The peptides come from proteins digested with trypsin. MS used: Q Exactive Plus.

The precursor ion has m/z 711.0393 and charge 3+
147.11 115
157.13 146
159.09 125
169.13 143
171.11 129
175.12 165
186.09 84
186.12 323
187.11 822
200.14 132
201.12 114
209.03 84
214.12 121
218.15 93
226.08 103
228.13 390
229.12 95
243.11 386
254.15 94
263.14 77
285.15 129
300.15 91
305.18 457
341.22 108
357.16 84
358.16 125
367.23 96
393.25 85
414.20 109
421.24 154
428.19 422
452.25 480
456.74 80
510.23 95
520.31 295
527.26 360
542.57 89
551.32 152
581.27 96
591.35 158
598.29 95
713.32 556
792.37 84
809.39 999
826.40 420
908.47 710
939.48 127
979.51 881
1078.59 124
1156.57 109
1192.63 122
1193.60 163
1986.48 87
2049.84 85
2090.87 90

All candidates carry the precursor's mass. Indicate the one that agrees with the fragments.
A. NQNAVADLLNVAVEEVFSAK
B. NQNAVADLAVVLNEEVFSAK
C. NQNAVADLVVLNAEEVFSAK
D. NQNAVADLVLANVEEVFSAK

A: NQNAVADLLNVAVEEVFSAK. b and y ion matches: 18 for A, 13 for B, 13 for C and 14 for D.

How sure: firm, 99%
Annotated peaks: y7 = 809.39, y9 = 979.51, y8 = 908.47, b7 = 713.32, y4 = 452.25, y3 = 305.18, b4 = 428.19, b8 = 826.40, internal LN = 228.13, b2 = 243.11, b5 = 527.26, internal NV-CO = 186.12, y5 = 551.32, y2-H2O = 200.14, internal AV = 171.11, internal NAV = 285.15, b9 = 939.48, internal VEE = 358.16, y10 = 1078.59, y11 = 1192.63, internal NV = 214.12, y1 = 147.11, y2-NH3 = 201.12, internal LLN = 341.22, b2-NH3 = 226.08, b6-NH3 = 581.27, internal DL = 229.12, b5-NH3 = 510.23, b6 = 598.29, y2 = 218.15, internal ADL = 300.15, internal NA = 186.09, y7-NH3 = 792.37, b3 = 357.16